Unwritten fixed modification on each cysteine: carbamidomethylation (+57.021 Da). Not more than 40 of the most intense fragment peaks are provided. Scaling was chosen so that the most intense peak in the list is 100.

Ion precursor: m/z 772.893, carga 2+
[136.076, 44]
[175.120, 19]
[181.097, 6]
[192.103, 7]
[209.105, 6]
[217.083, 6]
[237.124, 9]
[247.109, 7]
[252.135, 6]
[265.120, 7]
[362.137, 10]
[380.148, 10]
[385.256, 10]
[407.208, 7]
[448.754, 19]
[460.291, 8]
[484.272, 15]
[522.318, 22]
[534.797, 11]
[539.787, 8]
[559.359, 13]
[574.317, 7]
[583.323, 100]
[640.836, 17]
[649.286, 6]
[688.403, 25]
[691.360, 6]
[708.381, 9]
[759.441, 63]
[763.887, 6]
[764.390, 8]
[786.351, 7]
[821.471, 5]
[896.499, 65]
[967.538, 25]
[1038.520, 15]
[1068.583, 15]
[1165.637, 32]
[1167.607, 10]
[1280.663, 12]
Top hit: YTDPTAHAEVTAIR (prob. 0.99)
Formula: C67H105N19O23 | Calculated mass: 1543.7631 Da | Explained intensity: 86% | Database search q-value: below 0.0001 | Protein's organism: Arabidopsis thaliana | Measured neutral mass: 1543.771 Da | Order taken from the database: T11-I13
Peak assignments: 583.323 y11^2+, 896.499 y8, 759.441 y7, 136.076 Y immonium, 1165.637 y11, 967.538 y9, 688.403 y6, 175.120 y1, 448.754 y8^2+, 640.836 y12^2+, 484.272 y9^2+, 1068.583 y10, 559.359 y5, 1280.663 y12, 534.797 y10^2+, 380.148 b3, 362.137 b3-H2O, 237.124 a2, 764.390 parent-H2O^2+ iso1, 460.291 y4, 247.109 b2-H2O, 265.120 b2, 574.317 y11-H2O^2+, 407.208 int. PTAH, 786.351 b7, 691.360 y13^2+, 763.887 parent-H2O^2+, 209.105 int. AH, 217.083 int. TD, 649.286 b6

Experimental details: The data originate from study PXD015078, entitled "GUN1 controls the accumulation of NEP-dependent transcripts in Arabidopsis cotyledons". The sample material stems from Arabidopsis thaliana. Enzymatic digestion was performed using trypsin. The data come from Q Exactive.